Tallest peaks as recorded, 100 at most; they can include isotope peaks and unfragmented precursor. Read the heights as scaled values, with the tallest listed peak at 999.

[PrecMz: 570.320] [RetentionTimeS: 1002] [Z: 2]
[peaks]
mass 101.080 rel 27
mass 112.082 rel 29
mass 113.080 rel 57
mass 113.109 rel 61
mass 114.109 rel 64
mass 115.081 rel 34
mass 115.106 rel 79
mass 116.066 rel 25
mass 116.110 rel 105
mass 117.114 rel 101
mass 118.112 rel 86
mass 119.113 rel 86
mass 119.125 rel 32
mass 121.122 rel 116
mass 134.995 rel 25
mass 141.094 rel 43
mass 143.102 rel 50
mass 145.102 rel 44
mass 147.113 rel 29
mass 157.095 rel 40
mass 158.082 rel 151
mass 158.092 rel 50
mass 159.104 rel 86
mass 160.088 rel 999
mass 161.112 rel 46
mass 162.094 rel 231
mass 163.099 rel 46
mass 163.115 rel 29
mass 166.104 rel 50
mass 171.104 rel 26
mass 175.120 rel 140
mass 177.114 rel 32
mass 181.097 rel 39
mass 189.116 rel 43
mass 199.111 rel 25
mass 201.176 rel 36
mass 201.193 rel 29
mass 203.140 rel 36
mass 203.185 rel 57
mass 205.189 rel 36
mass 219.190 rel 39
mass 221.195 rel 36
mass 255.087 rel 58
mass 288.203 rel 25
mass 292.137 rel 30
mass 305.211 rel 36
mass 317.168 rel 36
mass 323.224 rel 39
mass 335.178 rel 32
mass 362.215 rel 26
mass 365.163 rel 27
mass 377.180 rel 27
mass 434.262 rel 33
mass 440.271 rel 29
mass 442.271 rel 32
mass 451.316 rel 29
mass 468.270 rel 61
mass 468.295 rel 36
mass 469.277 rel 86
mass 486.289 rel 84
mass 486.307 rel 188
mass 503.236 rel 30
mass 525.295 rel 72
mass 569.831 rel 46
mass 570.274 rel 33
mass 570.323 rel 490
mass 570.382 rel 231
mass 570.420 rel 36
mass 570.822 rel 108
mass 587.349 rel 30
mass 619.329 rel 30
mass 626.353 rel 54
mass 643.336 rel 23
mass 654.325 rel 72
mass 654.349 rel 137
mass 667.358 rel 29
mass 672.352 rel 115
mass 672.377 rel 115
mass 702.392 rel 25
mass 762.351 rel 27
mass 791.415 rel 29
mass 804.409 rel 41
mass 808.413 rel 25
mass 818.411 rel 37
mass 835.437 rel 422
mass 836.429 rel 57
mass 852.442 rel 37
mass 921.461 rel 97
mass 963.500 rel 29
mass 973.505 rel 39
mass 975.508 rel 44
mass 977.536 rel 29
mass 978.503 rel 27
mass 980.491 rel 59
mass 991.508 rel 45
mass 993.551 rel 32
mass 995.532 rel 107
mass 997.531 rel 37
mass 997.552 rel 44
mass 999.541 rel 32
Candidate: (itraq8)-YGEPTLR
Conf.: 95%
Close rivals: none
Elemental formula: C44[13C]7H82N13[15N]O15; Theoretical neutral mass: 1138.6289 Da; Explained intensity: 32%; Backbone bonds with an ion: 5 of 6; Order not shown by the fragments: P4-T5
Labelled peaks:
m/z 175.120: y1
m/z 288.203: y2
m/z 486.307: y4
m/z 672.377: y6
m/z 468.270: b1
m/z 525.295: b2
m/z 654.349: b3
m/z 852.442: b5
m/z 158.092: y1-17
m/z 468.295: y4-18
m/z 469.277: y4-17
m/z 626.353: a3
m/z 570.323: precursor^2
m/z 305.211: tag ion
m/z 113.109: reporter
m/z 114.109: reporter
m/z 115.106: reporter
m/z 116.110: reporter
m/z 117.114: reporter
m/z 118.112: reporter
m/z 119.113: reporter
m/z 121.122: reporter
m/z 570.822: precursor^2 M+1

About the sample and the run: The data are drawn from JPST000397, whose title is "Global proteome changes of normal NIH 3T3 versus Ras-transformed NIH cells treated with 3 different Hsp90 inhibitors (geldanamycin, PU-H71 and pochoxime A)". Derived from Mus musculus. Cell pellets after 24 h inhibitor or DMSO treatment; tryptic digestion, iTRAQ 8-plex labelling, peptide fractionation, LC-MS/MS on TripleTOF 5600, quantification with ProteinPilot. The sample: material: cultured fibroblast cells; time: 24 h treatment; medium: DMEM with 10% fetal bovine serum; mixed in run: normal NIH-3T3 and Ras-transformed NIH-3T3 cells treated with vehicle (DMSO), geldanamycin, PU-H71 or pochoxime A. The digest was prepared with trypsin. Data acquired on TripleTOF 5600.